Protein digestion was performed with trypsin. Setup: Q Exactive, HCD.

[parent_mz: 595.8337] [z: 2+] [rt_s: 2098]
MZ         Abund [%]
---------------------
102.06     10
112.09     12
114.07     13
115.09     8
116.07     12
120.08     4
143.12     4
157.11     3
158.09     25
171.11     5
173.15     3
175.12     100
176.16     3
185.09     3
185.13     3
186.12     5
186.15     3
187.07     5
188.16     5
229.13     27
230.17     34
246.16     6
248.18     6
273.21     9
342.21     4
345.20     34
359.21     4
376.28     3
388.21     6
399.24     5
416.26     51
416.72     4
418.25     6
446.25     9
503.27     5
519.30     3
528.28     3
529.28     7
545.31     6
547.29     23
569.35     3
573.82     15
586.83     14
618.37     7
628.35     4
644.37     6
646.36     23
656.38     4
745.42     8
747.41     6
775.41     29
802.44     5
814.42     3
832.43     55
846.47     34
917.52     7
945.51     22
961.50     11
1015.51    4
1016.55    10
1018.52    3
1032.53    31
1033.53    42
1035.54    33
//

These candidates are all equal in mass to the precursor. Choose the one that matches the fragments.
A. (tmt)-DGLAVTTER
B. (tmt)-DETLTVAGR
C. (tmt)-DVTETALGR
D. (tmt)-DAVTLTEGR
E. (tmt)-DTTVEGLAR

E
How many b and y ions match? 4 for A, 5 for B, 9 for C, 4 for D and 15 for E.

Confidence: 99%
Explained peaks: imm. E = 102.06, imm. R-17 = 112.09, int. GL-28 = 143.12, y1-18 = 157.11, y1-17 = 158.09, int. GL = 171.11, y1 = 175.12, int. LA = 185.13, int. EG = 187.07, y2-17 = 229.13, whole tag = 230.17, y2 = 246.16, y3-17 = 342.21, b1 = 345.20, y4-17 = 399.24, y4 = 416.26, a2 = 418.25, b2 = 446.25, a3 = 519.30, y5-17 = 528.28, b3-18 = 529.28, y5 = 545.31, b3 = 547.29, p-18^2 = 586.83, a4 = 618.37, b4-18 = 628.35, y6 = 644.37, b4 = 646.36, y7 = 745.42, a5 = 747.41, b5 = 775.41, b6-18 = 814.42, b6 = 832.43, y8 = 846.47, a7 = 917.52, b7 = 945.51, b8 = 1016.55